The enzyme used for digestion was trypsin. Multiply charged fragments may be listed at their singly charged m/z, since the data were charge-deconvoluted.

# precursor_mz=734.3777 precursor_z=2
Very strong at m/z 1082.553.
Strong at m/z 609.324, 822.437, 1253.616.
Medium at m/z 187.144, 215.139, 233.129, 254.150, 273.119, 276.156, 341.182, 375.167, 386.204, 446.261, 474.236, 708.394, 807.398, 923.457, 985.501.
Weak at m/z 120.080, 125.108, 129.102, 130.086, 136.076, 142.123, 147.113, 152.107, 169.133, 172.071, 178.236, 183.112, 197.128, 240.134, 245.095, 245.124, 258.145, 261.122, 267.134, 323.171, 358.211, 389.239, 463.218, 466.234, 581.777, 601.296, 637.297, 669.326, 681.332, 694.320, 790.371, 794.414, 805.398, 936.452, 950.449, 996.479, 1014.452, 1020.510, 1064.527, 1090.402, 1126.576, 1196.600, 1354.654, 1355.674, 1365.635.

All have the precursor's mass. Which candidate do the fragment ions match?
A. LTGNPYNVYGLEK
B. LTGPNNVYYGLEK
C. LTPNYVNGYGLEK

The answer is LTGNPYNVYGLEK, option A. b and y ions with a match: 14 for A, 10 for B and 8 for C.

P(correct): 99%
Fragment matches: 147.113 = y1, 276.156 = y2, 389.239 = y3, 446.261 = y4, 609.324 = y5, 708.394 = y6, 822.437 = y7, 985.501 = y8, 1082.553 = y9, 1196.600 = y10, 1253.616 = y11, 1354.654 = y12, 215.139 = b2, 386.204 = b4, 129.102 = y1-H2O, 130.086 = y1-NH3, 258.145 = y2-H2O, 669.326 = y12-NH3++, 197.128 = b2-H2O, 254.150 = b3-H2O, 466.234 = b5-NH3, 187.144 = a2, 358.211 = a4, 172.071 = int. GN, 233.129 = int. PY-CO, 261.122 = int. PY, 273.119 = int. TGN, 375.167 = int. NPY, 463.218 = int. YGLE, 474.236 = int. PYNV, 637.297 = int. PYNVY, 694.320 = int. PYNVYG, 136.076 = imm. Y